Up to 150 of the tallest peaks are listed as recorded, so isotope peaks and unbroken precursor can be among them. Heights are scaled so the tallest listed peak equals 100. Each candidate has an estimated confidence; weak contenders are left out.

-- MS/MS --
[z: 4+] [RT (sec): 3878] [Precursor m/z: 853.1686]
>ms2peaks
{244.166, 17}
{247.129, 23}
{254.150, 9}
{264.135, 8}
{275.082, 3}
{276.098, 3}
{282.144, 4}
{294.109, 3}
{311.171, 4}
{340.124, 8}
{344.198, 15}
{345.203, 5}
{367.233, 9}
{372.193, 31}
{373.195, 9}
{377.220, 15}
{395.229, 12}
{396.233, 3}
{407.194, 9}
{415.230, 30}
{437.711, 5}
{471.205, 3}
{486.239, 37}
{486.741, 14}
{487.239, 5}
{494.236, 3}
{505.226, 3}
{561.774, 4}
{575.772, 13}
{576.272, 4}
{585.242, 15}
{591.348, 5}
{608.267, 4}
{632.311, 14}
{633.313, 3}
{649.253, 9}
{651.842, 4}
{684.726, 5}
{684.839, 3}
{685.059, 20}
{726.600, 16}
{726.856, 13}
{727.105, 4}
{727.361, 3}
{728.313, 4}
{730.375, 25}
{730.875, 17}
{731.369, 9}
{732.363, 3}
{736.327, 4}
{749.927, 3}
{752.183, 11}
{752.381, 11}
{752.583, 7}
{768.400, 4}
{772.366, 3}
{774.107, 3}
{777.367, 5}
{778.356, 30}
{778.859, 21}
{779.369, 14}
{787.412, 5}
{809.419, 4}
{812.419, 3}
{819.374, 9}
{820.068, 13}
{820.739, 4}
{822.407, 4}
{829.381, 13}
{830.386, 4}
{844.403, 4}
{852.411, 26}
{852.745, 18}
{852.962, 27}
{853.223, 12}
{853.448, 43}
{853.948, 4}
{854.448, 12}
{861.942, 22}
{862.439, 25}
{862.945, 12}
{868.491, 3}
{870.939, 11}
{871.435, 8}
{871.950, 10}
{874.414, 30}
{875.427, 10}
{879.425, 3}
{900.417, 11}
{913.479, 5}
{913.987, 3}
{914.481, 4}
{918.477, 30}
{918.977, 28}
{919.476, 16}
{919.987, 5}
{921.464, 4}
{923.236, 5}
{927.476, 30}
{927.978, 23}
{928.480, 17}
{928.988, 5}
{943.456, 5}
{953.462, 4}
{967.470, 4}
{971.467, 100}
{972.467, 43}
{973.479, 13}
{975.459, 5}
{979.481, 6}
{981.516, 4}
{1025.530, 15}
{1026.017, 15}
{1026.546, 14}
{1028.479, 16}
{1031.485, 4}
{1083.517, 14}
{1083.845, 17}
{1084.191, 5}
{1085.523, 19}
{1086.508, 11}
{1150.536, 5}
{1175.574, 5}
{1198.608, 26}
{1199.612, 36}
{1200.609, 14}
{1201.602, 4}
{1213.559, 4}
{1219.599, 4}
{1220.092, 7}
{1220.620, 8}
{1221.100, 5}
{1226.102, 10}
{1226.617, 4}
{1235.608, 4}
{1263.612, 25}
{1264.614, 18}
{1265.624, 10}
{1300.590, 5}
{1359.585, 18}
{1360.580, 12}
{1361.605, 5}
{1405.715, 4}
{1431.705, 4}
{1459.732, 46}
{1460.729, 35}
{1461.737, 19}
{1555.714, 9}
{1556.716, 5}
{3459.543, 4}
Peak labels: 244.17 y2 | 254.15 internal-PVG | 264.14 internal-PPS-H2O | 275.08 internal-C[Carbamidomethyl]N | 282.14 internal-PPS | 311.17 internal-PVGG | 340.12 b3 | 367.23 internal-IPVG | 395.23 internal-PPSI | 396.23 internal-PPSI iso1 | 437.71 y8++ | 471.21 internal-PVGGC[Carbamidomethyl] | 486.24 y9++ | 486.74 y9++ iso1 | 487.24 y9++ iso2 | 575.77 b11++ | 576.27 b11++ iso1 | 585.24 internal-PVGGC[Carbamidomethyl]N | 591.35 internal-PVPPSI | 632.31 b12++ | 649.25 b6 | 730.38 b14++ | 730.88 b14++ iso1 | 777.37 y7 | 778.36 y15++ | 778.86 y15++ iso1 | 819.37 b8 | 861.94 b17-H2O++ | 862.44 b17-H2O++ iso1 | 862.95 b17-H2O++ iso2 | 870.94 b17++ | 871.44 b17++ iso1 | 874.41 y8 | 918.48 b18-H2O++ | 918.98 b18-H2O++ iso1 | 919.48 b18-H2O++ iso2 | 927.48 b18++ | 927.98 b18++ iso1 | 928.48 b18++ iso2 | 928.99 b18++ iso3 | 953.46 y9-H2O | 971.47 y9 | 972.47 y9 iso1 | 973.48 y9 iso2 | 975.46 y19++ | 1025.53 b20++ | 1085.52 y10 | 1150.54 b11 | 1198.61 y23++ | 1219.60 b24++ | 1220.09 b24++ iso1 | 1263.61 b12 | 1264.61 b12 iso1 | 1265.62 b12 iso2 | 1359.59 y13 | 1360.58 y13 iso1 | 1459.73 b14 | 1460.73 b14 iso1 | 1461.74 b14 iso2 | 1555.71 y15 | 1556.72 y15 iso1
Suggested sequence: DSHPPDLGPPHIPVPPSIPVGGC[Carbamidomethyl]NPPSSEETPK at M+1
Conf.: 0.90
Other candidates: -
Modifications: carbamidomethylation on C23 | Elemental formula: C150H230N40O49S | From protein: Histone-lysine N-methyltransferase SETDB1 (SETDB1, Q15047) | Position in protein: 946-978 | Neutral mass: 3408.645 Da (M+1 peak)

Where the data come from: This one is from Homo sapiens. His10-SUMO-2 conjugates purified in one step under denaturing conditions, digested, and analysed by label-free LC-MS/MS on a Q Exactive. Proteolytic enzyme: trypsin. Spectra were acquired by HCD fragmentation.